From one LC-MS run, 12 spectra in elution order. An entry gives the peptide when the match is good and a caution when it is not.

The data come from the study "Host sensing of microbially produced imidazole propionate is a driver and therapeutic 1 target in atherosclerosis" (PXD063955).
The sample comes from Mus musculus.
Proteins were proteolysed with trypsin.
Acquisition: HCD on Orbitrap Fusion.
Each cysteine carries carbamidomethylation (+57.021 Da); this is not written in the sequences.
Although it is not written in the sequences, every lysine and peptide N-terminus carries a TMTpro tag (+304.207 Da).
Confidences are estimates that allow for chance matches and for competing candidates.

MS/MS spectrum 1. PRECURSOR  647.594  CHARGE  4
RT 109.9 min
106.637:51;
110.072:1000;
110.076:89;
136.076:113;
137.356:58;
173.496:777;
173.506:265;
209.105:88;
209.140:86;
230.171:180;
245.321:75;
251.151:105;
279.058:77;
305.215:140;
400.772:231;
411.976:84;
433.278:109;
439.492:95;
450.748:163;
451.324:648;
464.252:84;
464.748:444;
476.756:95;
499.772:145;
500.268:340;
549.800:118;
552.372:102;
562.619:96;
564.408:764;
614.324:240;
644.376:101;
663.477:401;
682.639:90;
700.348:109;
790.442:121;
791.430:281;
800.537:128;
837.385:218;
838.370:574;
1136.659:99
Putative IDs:
1) QQTQ[+0.9840]HAVEGDCDIHVLK | 0.85
2) QQ[+0.9840]TQHAVEGDCDIHVLK | 0.10
Positional isomers that this scan does not fully resolve.
Peaks accounted for (top candidate):
106.637:51 (unassigned);
110.072:1000 (H immonium);
110.076:89 (unassigned);
136.076:113 (unassigned);
137.356:58 (unassigned);
173.496:777 (unassigned);
173.506:265 (unassigned);
209.105:88 (internal HA);
209.140:86 (unassigned);
230.171:180 (unassigned);
245.321:75 (unassigned);
251.151:105 (internal IH);
279.058:77 (unassigned);
305.215:140 (y5(3+));
400.772:231 (y4(2+));
411.976:84 (unassigned);
433.278:109 (b1);
439.492:95 (unassigned);
450.748:163 (unassigned);
451.324:648 (y1);
464.252:84 (unassigned);
464.748:444 (b5(2+));
476.756:95 (unassigned);
499.772:145 (unassigned);
500.268:340 (b6(2+));
549.800:118 (b7(2+));
552.372:102 (unassigned);
562.619:96 (unassigned);
564.408:764 (y2);
614.324:240 (b8(2+));
644.376:101 (b3-H2O);
663.477:401 (y3);
682.639:90 (unassigned);
700.348:109 (b10(2+));
790.442:121 (unassigned);
791.430:281 (b4);
800.537:128 (y4);
837.385:218 (unassigned);
838.370:574 (unassigned);
1136.659:99 (unassigned)

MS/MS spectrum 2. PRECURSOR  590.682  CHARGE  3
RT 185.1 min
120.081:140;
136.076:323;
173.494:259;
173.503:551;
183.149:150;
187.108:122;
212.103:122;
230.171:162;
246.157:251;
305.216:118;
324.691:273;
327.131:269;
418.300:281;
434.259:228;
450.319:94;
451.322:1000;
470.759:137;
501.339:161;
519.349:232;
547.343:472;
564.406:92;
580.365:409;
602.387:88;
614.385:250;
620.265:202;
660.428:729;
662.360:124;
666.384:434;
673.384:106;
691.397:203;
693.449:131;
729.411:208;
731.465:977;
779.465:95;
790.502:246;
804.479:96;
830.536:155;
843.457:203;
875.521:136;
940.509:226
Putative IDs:
1) ELLAVPNN[+0.9840]YK | 0.90
2) ELLAVPN[+0.9840]NYK | 0.10
Positional isomers that this scan does not fully resolve.
Peaks accounted for (top candidate):
120.081:140 (unassigned);
136.076:323 (Y immonium);
173.494:259 (unassigned);
173.503:551 (unassigned);
183.149:150 (unassigned);
187.108:122 (unassigned);
212.103:122 (internal PN);
230.171:162 (unassigned);
246.157:251 (unassigned);
305.216:118 (whole tag);
324.691:273 (unassigned);
327.131:269 (internal PNN[+0.9840]);
418.300:281 (unassigned);
434.259:228 (b1);
450.319:94 (unassigned);
451.322:1000 (y1);
470.759:137 (y5(2+));
501.339:161 (unassigned);
519.349:232 (a2);
547.343:472 (b2);
564.406:92 (unassigned);
580.365:409 (unassigned);
602.387:88 (unassigned);
614.385:250 (y2);
620.265:202 (unassigned);
660.428:729 (b3);
662.360:124 (unassigned);
666.384:434 (unassigned);
673.384:106 (unassigned);
691.397:203 (unassigned);
693.449:131 (unassigned);
729.411:208 (y3);
731.465:977 (b4);
779.465:95 (unassigned);
790.502:246 (unassigned);
804.479:96 (unassigned);
830.536:155 (b5);
843.457:203 (y4);
875.521:136 (unassigned);
940.509:226 (y5)

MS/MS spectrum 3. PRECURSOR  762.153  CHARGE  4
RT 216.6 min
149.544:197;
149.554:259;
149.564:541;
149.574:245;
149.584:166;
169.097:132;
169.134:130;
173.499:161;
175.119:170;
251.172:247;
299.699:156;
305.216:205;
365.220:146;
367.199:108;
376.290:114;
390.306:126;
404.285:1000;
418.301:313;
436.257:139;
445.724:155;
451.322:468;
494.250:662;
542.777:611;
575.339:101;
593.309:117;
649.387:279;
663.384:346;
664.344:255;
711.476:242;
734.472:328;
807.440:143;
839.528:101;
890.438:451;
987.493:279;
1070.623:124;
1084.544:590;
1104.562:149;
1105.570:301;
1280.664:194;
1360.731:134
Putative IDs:
1) VPPLQSSGPACPTPAPVPPPEAPSSFR isolated at M+1 | 0.90
Peaks accounted for:
149.544:197 (unassigned);
149.554:259 (unassigned);
149.564:541 (unassigned);
149.574:245 (unassigned);
149.584:166 (unassigned);
169.097:132 (internal PA);
169.134:130 (unassigned);
173.499:161 (unassigned);
175.119:170 (y1);
251.172:247 (unassigned);
299.699:156 (unassigned);
305.216:205 (whole tag);
365.220:146 (internal PAPV);
367.199:108 (internal PTPA);
376.290:114 (a1);
390.306:126 (unassigned);
404.285:1000 (b1);
418.301:313 (unassigned);
436.257:139 (internal PPLQ);
445.724:155 (y8(2+));
451.322:468 (unassigned);
494.250:662 (y9(2+));
542.777:611 (y10(2+));
575.339:101 (unassigned);
593.309:117 (y5);
649.387:279 (unassigned);
663.384:346 (unassigned);
664.344:255 (y6);
711.476:242 (b4);
734.472:328 (unassigned);
807.440:143 (unassigned);
839.528:101 (b5);
890.438:451 (y8);
987.493:279 (y9);
1070.623:124 (b8);
1084.544:590 (y10);
1104.562:149 (unassigned);
1105.570:301 (unassigned);
1280.664:194 (y12);
1360.731:134 (unassigned)

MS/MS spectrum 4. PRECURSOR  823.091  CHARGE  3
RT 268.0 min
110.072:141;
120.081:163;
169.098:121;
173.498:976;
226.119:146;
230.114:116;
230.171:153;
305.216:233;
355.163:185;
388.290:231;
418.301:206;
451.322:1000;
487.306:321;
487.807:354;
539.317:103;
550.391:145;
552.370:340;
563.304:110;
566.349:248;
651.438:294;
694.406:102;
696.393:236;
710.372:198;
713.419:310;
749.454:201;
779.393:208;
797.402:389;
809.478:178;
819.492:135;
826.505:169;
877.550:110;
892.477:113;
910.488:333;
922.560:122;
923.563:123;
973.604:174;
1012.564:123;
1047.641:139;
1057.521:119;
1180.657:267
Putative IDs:
1) EEFSIM[+15.9949]QTPAGELFDK isolated at M+1 | 0.80
2) EEFSIM[+15.9949]Q[+0.9840]TPAGELFDK | 0.10
Deamidation and a 13C precursor both add about 1 Da.
Peaks accounted for (top candidate):
110.072:141 (unassigned);
120.081:163 (F immonium);
169.098:121 (internal PA);
173.498:976 (unassigned);
226.119:146 (internal PAG);
230.114:116 (internal QT);
230.171:153 (unassigned);
305.216:233 (whole tag);
355.163:185 (internal PAGE);
388.290:231 (unassigned);
418.301:206 (unassigned);
451.322:1000 (y1);
487.306:321 (unassigned);
487.807:354 (unassigned);
539.317:103 (unassigned);
550.391:145 (unassigned);
552.370:340 (unassigned);
563.304:110 (b2);
566.349:248 (y2);
651.438:294 (unassigned);
694.406:102 (unassigned);
696.393:236 (y3-NH3);
710.372:198 (b3);
713.419:310 (y3);
749.454:201 (unassigned);
779.393:208 (b4-H2O);
797.402:389 (b4);
809.478:178 (y4-NH3);
819.492:135 (unassigned);
826.505:169 (y4);
877.550:110 (unassigned);
892.477:113 (b5-H2O);
910.488:333 (b5);
922.560:122 (unassigned);
923.563:123 (unassigned);
973.604:174 (unassigned);
1012.564:123 (y6);
1047.641:139 (unassigned);
1057.521:119 (b6);
1180.657:267 (y8)

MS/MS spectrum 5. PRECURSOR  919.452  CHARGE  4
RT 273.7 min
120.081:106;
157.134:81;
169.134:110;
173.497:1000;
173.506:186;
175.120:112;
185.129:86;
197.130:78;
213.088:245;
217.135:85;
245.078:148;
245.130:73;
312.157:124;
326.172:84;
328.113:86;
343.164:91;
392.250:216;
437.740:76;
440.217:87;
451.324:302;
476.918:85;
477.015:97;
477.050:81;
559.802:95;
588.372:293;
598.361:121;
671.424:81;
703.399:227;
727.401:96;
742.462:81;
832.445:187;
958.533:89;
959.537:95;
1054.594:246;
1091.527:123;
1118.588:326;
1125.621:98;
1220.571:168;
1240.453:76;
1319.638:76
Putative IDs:
1) SPVDESGDEVQDPDVPVENATAPFFEM[+15.9949]K isolated at M+1 | 0.85
Peaks accounted for:
120.081:106 (F immonium);
157.134:81 (unassigned);
169.134:110 (unassigned);
173.497:1000 (unassigned);
173.506:186 (unassigned);
175.120:112 (unassigned);
185.129:86 (unassigned);
197.130:78 (unassigned);
213.088:245 (unassigned);
217.135:85 (unassigned);
245.078:148 (unassigned);
245.130:73 (unassigned);
312.157:124 (internal PVD);
326.172:84 (internal PVE);
328.113:86 (unassigned);
343.164:91 (internal VQD);
392.250:216 (b1);
437.740:76 (y4(2+));
440.217:87 (internal VQDP);
451.324:302 (y1);
476.918:85 (unassigned);
477.015:97 (unassigned);
477.050:81 (unassigned);
559.802:95 (y6(2+));
588.372:293 (b3);
598.361:121 (y2);
671.424:81 (unassigned);
703.399:227 (b4);
727.401:96 (y3);
742.462:81 (unassigned);
832.445:187 (b5);
958.533:89 (unassigned);
959.537:95 (unassigned);
1054.594:246 (y6-CH4SO);
1091.527:123 (b8);
1118.588:326 (y6);
1125.621:98 (unassigned);
1220.571:168 (b9);
1240.453:76 (unassigned);
1319.638:76 (b10)

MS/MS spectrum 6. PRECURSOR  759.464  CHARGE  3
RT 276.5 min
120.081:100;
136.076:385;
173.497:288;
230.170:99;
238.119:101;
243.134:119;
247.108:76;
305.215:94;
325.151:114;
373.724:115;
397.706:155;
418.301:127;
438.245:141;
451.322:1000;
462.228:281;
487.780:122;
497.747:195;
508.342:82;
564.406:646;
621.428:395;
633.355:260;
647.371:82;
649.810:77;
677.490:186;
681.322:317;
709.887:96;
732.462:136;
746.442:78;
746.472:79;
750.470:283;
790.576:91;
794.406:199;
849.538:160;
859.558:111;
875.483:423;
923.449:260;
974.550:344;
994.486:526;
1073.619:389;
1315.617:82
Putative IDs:
1) Q[+0.9840]AQIEVVPSASALIIK | 0.60
2) QAQ[+0.9840]IEVVPSASALIIK | 0.40
Positional isomers that this scan does not fully resolve.
Peaks accounted for (top candidate):
120.081:100 (unassigned);
136.076:385 (unassigned);
173.497:288 (unassigned);
230.170:99 (unassigned);
238.119:101 (unassigned);
243.134:119 (unassigned);
247.108:76 (unassigned);
305.215:94 (whole tag);
325.151:114 (unassigned);
373.724:115 (unassigned);
397.706:155 (unassigned);
418.301:127 (unassigned);
438.245:141 (unassigned);
451.322:1000 (y1);
462.228:281 (unassigned);
487.780:122 (unassigned);
497.747:195 (unassigned);
508.342:82 (unassigned);
564.406:646 (y2);
621.428:395 (unassigned);
633.355:260 (b3);
647.371:82 (unassigned);
649.810:77 (unassigned);
677.490:186 (y3);
681.322:317 (unassigned);
709.887:96 (unassigned);
732.462:136 (unassigned);
746.442:78 (b4);
746.472:79 (unassigned);
750.470:283 (unassigned);
790.576:91 (y4);
794.406:199 (unassigned);
849.538:160 (unassigned);
859.558:111 (unassigned);
875.483:423 (b5);
923.449:260 (unassigned);
974.550:344 (b6);
994.486:526 (unassigned);
1073.619:389 (b7);
1315.617:82 (unassigned)

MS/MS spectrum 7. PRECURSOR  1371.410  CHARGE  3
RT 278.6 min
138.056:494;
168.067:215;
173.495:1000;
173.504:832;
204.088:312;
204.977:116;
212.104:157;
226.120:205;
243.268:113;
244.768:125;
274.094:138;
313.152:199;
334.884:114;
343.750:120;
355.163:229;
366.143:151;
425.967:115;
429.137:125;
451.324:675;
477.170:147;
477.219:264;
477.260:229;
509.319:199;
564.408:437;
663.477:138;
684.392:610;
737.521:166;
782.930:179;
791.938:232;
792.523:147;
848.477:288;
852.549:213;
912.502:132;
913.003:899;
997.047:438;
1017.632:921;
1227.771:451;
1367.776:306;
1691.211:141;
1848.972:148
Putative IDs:
1) KDEGLTN[+0.9840]GGTLEPAMPNTYGVEPLPQEVLK isolated at M+1 | 0.90
Peaks accounted for:
138.056:494 (unassigned);
168.067:215 (unassigned);
173.495:1000 (unassigned);
173.504:832 (unassigned);
204.088:312 (unassigned);
204.977:116 (unassigned);
212.104:157 (internal PN);
226.120:205 (internal PQ);
243.268:113 (unassigned);
244.768:125 (unassigned);
274.094:138 (unassigned);
313.152:199 (internal PNT);
334.884:114 (unassigned);
343.750:120 (unassigned);
355.163:229 (internal PQE);
366.143:151 (unassigned);
425.967:115 (unassigned);
429.137:125 (unassigned);
451.324:675 (y1);
477.170:147 (unassigned);
477.219:264 (unassigned);
477.260:229 (unassigned);
509.319:199 (y6(2+));
564.408:437 (y2);
663.477:138 (y3);
684.392:610 (b7(2+));
737.521:166 (b1);
782.930:179 (b10-H2O(2+));
791.938:232 (b10(2+));
792.523:147 (y4);
848.477:288 (b11(2+));
852.549:213 (b2);
912.502:132 (unassigned);
913.003:899 (b12(2+));
997.047:438 (b14(2+));
1017.632:921 (y6);
1227.771:451 (y8);
1367.776:306 (b7);
1691.211:141 (unassigned);
1848.972:148 (unassigned)

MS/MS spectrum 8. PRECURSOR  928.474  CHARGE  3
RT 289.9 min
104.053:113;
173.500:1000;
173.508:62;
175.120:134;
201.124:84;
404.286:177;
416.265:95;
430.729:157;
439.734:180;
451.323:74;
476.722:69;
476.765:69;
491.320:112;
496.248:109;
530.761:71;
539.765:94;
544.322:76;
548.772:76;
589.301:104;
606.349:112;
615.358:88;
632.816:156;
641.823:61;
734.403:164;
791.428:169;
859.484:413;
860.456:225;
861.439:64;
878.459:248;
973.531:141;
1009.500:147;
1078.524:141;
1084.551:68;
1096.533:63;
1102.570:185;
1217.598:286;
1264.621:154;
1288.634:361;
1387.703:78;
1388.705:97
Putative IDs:
1) VSN[+0.9840]GAGSMSVSLVADENPFAQGALR isolated at M+1 | 0.90
Peaks accounted for:
104.053:113 (M immonium);
173.500:1000 (unassigned);
173.508:62 (unassigned);
175.120:134 (y1);
201.124:84 (internal SL);
404.286:177 (b1);
416.265:95 (y4);
430.729:157 (unassigned);
439.734:180 (unassigned);
451.323:74 (unassigned);
476.722:69 (unassigned);
476.765:69 (unassigned);
491.320:112 (b2);
496.248:109 (unassigned);
530.761:71 (unassigned);
539.765:94 (unassigned);
544.322:76 (y5);
548.772:76 (unassigned);
589.301:104 (unassigned);
606.349:112 (b3);
615.358:88 (y6);
632.816:156 (unassigned);
641.823:61 (unassigned);
734.403:164 (b5);
791.428:169 (b6);
859.484:413 (y8);
860.456:225 (b7-H2O);
861.439:64 (b7-NH3);
878.459:248 (b7);
973.531:141 (y9);
1009.500:147 (b8);
1078.524:141 (b9-H2O);
1084.551:68 (y10-H2O);
1096.533:63 (b9);
1102.570:185 (y10);
1217.598:286 (y11);
1264.621:154 (b11-H2O);
1288.634:361 (y12);
1387.703:78 (y13);
1388.705:97 (y13 M+1)

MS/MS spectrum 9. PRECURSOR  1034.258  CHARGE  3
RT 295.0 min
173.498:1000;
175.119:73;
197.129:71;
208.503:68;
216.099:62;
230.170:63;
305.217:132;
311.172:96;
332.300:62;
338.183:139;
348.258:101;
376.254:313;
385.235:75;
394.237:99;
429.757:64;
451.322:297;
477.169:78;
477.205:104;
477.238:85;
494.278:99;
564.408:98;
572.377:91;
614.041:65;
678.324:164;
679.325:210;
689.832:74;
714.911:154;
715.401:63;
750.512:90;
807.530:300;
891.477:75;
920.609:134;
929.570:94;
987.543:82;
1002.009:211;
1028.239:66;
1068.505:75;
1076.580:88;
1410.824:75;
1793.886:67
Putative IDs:
1) APVNTAELTNLLMQQNHIGSVIK isolated at M+1 | 0.90
Peaks accounted for:
173.498:1000 (unassigned);
175.119:73 (unassigned);
197.129:71 (unassigned);
208.503:68 (unassigned);
216.099:62 (unassigned);
230.170:63 (unassigned);
305.217:132 (whole tag);
311.172:96 (internal PVN);
332.300:62 (unassigned);
338.183:139 (unassigned);
348.258:101 (a1);
376.254:313 (b1);
385.235:75 (unassigned);
394.237:99 (unassigned);
429.757:64 (unassigned);
451.322:297 (y1);
477.169:78 (unassigned);
477.205:104 (unassigned);
477.238:85 (unassigned);
494.278:99 (unassigned);
564.408:98 (y2);
572.377:91 (b3);
614.041:65 (unassigned);
678.324:164 (unassigned);
679.325:210 (unassigned);
689.832:74 (unassigned);
714.911:154 (unassigned);
715.401:63 (unassigned);
750.512:90 (y4);
807.530:300 (y5);
891.477:75 (unassigned);
920.609:134 (y6);
929.570:94 (unassigned);
987.543:82 (b7);
1002.009:211 (unassigned);
1028.239:66 (precursor-NH3(3+));
1068.505:75 (unassigned);
1076.580:88 (unassigned);
1410.824:75 (y10-NH3);
1793.886:67 (unassigned)

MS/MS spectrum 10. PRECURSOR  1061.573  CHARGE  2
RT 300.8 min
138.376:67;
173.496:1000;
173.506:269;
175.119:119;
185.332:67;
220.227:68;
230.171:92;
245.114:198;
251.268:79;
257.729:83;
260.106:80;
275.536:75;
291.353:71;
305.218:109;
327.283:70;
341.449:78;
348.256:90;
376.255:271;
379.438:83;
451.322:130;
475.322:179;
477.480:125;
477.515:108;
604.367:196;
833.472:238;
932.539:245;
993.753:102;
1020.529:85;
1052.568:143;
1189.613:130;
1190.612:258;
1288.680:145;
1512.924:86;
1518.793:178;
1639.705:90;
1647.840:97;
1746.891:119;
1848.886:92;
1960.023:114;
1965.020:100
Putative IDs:
1) AVETGAVPLQMLETAMR isolated at M+1 | 0.90
Peaks accounted for:
138.376:67 (unassigned);
173.496:1000 (unassigned);
173.506:269 (unassigned);
175.119:119 (y1);
185.332:67 (unassigned);
220.227:68 (unassigned);
230.171:92 (unassigned);
245.114:198 (unassigned);
251.268:79 (unassigned);
257.729:83 (unassigned);
260.106:80 (unassigned);
275.536:75 (unassigned);
291.353:71 (unassigned);
305.218:109 (whole tag);
327.283:70 (unassigned);
341.449:78 (unassigned);
348.256:90 (a1);
376.255:271 (b1);
379.438:83 (unassigned);
451.322:130 (unassigned);
475.322:179 (b2);
477.480:125 (unassigned);
477.515:108 (unassigned);
604.367:196 (b3);
833.472:238 (b6);
932.539:245 (b7);
993.753:102 (unassigned);
1020.529:85 (unassigned);
1052.568:143 (precursor-NH3(2+));
1189.613:130 (y10);
1190.612:258 (y10 M+1);
1288.680:145 (y11);
1512.924:86 (unassigned);
1518.793:178 (unassigned);
1639.705:90 (unassigned);
1647.840:97 (unassigned);
1746.891:119 (unassigned);
1848.886:92 (unassigned);
1960.023:114 (unassigned);
1965.020:100 (unassigned)

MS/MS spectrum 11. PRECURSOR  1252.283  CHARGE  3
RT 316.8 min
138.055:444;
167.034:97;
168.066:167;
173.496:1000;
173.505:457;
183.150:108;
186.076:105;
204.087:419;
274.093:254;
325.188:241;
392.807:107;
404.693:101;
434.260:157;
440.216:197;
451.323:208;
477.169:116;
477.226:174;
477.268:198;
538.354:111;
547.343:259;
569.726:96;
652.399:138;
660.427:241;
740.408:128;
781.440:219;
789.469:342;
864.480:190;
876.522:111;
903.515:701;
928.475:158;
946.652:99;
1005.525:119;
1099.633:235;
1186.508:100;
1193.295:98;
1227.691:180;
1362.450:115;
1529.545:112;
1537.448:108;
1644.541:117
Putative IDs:
1) ELLENPVQPINDMSYFGCLDSVM[+15.9949]ENSK isolated at M+1 | 0.80
2) ELLENPVQPIN[+0.9840]DMSYFGCLDSVM[+15.9949]ENSK | 0.10
Deamidation and a 13C precursor both add about 1 Da.
Peaks accounted for (top candidate):
138.055:444 (unassigned);
167.034:97 (unassigned);
168.066:167 (unassigned);
173.496:1000 (unassigned);
173.505:457 (unassigned);
183.150:108 (unassigned);
186.076:105 (unassigned);
204.087:419 (unassigned);
274.093:254 (unassigned);
325.188:241 (internal PVQ);
392.807:107 (unassigned);
404.693:101 (unassigned);
434.260:157 (b1);
440.216:197 (internal ENPV);
451.323:208 (y1);
477.169:116 (unassigned);
477.226:174 (unassigned);
477.268:198 (unassigned);
538.354:111 (y2);
547.343:259 (b2);
569.726:96 (unassigned);
652.399:138 (y3);
660.427:241 (b3);
740.408:128 (unassigned);
781.440:219 (y4);
789.469:342 (b4);
864.480:190 (y5-CH4SO);
876.522:111 (unassigned);
903.515:701 (b5);
928.475:158 (y5);
946.652:99 (unassigned);
1005.525:119 (unassigned);
1099.633:235 (b7);
1186.508:100 (unassigned);
1193.295:98 (unassigned);
1227.691:180 (b8);
1362.450:115 (unassigned);
1529.545:112 (unassigned);
1537.448:108 (unassigned);
1644.541:117 (unassigned)

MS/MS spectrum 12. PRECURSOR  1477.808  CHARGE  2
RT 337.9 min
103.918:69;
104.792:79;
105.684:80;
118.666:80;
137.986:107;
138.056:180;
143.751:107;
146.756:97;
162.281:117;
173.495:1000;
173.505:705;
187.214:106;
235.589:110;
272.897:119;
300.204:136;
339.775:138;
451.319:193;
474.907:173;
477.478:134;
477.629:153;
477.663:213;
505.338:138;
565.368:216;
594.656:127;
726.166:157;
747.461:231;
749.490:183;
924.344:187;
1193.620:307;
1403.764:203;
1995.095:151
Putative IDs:
1) SLIEQCSAPLPPSIFMELANK isolated at M+1 | 0.90
Peaks accounted for:
103.918:69 (unassigned);
104.792:79 (unassigned);
105.684:80 (unassigned);
118.666:80 (unassigned);
137.986:107 (unassigned);
138.056:180 (unassigned);
143.751:107 (unassigned);
146.756:97 (unassigned);
162.281:117 (unassigned);
173.495:1000 (unassigned);
173.505:705 (unassigned);
187.214:106 (unassigned);
235.589:110 (unassigned);
272.897:119 (unassigned);
300.204:136 (unassigned);
339.775:138 (unassigned);
451.319:193 (y1);
474.907:173 (unassigned);
477.478:134 (unassigned);
477.629:153 (unassigned);
477.663:213 (unassigned);
505.338:138 (b2);
565.368:216 (y2);
594.656:127 (unassigned);
726.166:157 (unassigned);
747.461:231 (b4);
749.490:183 (y4);
924.344:187 (unassigned);
1193.620:307 (b8);
1403.764:203 (b10);
1995.095:151 (unassigned)